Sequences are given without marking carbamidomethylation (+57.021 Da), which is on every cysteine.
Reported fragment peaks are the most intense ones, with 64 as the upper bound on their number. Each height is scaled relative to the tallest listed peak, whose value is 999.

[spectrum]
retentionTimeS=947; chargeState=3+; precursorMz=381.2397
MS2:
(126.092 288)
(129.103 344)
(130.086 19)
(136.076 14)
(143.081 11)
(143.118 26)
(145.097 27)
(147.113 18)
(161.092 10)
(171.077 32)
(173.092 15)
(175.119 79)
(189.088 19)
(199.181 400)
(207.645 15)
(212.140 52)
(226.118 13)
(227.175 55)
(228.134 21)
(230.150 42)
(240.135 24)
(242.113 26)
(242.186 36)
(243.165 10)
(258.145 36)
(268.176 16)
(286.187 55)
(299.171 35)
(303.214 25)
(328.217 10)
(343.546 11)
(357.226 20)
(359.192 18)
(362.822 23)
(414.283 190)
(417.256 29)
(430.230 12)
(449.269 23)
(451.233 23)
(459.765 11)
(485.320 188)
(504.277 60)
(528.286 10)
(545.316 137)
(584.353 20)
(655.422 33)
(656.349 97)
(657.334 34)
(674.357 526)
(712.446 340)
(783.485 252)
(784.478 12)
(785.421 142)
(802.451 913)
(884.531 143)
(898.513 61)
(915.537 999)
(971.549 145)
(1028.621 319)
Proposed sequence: LIIKEQNKR (firm)
Mods: none | Molecular formula: C50H92N16O14 | Error: -0.5 ppm | Matched intensity: 62% | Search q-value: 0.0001 | Taxon: Plasmodium falciparum | Neutral mass: 1140.697 Da | Order taken from the database: none
Peak labels:
175.119: y1
199.181: a2
227.175: b2
230.150: int(KE-CO)
240.135: int(KE-H2O)
242.186: int(IK)
258.145: int(KE)
286.187: y2-NH3
303.214: y2
343.546: y8+++
417.256: y3
449.269: y7-H2O++
528.286: y4-NH3
545.316: y4
656.349: y5-H2O
657.334: y5-NH3
674.357: y5
785.421: y6-NH3
802.451: y6
898.513: y7-NH3
915.537: y7
1028.621: y8

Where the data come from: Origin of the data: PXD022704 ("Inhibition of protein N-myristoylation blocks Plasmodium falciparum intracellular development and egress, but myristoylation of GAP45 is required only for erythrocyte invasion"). The sample was prepared from Plasmodium falciparum 3D7. The sample: strain: 3D7; material: schizont-stage parasites (saponin-lysed infected erythrocytes); treatment: vehicle (DMSO); time: 11 hours labelling, 34 to 45 hours post-invasion; medium: RPMI 1640 with Albumax II; extract: YnMyr-labelled proteins, neutravidin enriched. The digest was prepared with trypsin. Instrument used: Q Exactive.